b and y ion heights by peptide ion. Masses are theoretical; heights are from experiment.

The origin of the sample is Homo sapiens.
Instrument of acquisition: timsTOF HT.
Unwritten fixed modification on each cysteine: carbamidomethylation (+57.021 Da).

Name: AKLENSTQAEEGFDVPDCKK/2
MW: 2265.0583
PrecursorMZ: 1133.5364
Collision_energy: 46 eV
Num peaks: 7
435.238 48 y3
442.266 63 b4
556.309 63 b5
647.318 43 y5
746.387 55 y6
872.447 81 b8
1008.482 100 y8

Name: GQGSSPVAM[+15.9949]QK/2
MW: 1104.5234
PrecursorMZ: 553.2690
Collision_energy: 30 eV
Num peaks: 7
243.109 81 b3
422.207 81 y3
493.244 92 y4
689.365 90 y6
776.397 52 y7
863.429 100 y8
920.451 60 y9

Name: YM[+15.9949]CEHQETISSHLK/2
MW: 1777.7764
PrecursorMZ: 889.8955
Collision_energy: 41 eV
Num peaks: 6
311.106 67 b2
571.320 39 y5
684.404 46 y6
737.238 17 b5
914.494 100 y8
1042.553 23 y9

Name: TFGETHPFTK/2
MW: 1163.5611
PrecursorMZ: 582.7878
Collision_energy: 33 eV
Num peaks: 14
248.160 42 y2
249.123 48 b2
395.229 25 y3
435.187 38 b4
492.282 63 y4
536.235 23 b5
629.341 24 y5
673.294 27 b6
730.388 100 y6
770.347 41 b7
859.431 37 y7
916.452 14 y8
917.415 45 b8
1063.521 32 y9

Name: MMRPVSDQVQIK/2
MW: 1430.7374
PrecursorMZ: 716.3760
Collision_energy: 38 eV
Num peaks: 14
260.197 100 y2
388.255 37 y3
419.189 61 b3
487.324 39 y4
615.311 26 b5
615.382 100 y5
730.409 34 y6
817.370 37 b7
817.441 34 y7
945.428 50 b8
1013.563 23 y9
1044.496 31 b9
1172.555 28 b10
1285.639 19 b11

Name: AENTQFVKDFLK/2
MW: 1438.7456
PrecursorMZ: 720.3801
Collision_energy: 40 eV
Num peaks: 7
407.265 64 y3
522.292 64 y4
650.387 100 y5
749.456 64 y6
896.524 51 y7
1033.495 56 b9
1239.673 91 y10

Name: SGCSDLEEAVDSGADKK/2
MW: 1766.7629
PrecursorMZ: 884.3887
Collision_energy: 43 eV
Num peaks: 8
518.293 43 y5
605.325 54 y6
720.352 60 y7
819.421 100 y8
878.320 54 b8
1019.500 48 y10
1148.543 22 y11
1261.627 69 y12

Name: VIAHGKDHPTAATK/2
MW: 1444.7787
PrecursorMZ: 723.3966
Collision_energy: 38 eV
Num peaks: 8
421.256 86 b4
491.282 67 y5
588.335 100 y6
721.399 65 b7
840.421 29 y8
858.458 52 b8
1025.537 35 y10
1198.633 41 b12

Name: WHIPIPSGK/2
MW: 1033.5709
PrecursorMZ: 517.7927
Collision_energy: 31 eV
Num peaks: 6
291.166 100 y3
324.146 64 b2
388.219 68 y4
437.230 89 b3
598.356 45 y6
711.440 31 y7